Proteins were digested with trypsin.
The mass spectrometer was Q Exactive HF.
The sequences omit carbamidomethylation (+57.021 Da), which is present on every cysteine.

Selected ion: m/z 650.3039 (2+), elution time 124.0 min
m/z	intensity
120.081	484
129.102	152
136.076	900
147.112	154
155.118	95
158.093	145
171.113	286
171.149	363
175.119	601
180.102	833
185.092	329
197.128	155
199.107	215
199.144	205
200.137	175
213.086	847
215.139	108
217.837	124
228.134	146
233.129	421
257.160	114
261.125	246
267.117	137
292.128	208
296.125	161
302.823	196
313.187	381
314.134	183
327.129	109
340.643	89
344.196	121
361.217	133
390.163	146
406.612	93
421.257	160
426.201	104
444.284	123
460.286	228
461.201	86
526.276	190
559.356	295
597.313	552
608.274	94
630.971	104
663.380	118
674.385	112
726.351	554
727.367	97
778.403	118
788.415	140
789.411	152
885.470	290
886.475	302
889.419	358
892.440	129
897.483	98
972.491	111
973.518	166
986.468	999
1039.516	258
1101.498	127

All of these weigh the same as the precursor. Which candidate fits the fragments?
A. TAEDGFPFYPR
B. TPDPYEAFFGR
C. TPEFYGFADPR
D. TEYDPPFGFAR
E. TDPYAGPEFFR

B, sequence TPDPYEAFFGR. Matched ions (b and y): 1 for A, 9 for B, 3 for C, 2 for D and 3 for E.

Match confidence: near certain, 99%
Identified fragments:
immonium F 120.081
immonium Y 136.076
y1-NH3 158.093
a2 171.113
y1 175.119
b2 199.107
b3-H2O 296.125
b3 314.134
internal PYE 390.163
internal PYEA 461.201
y4 526.276
y5 597.313
internal PYEAF 608.274
y6 726.351
y7 889.419
y8 986.468
y9 1101.498
Further peaks fit a co-eluting peptide: VVNIASYQVSPNDVVSVR/3 at m/z 649.35, with b2 199.144, b3 313.187, y3 361.217, y4 460.286, y5 559.356, y6 674.385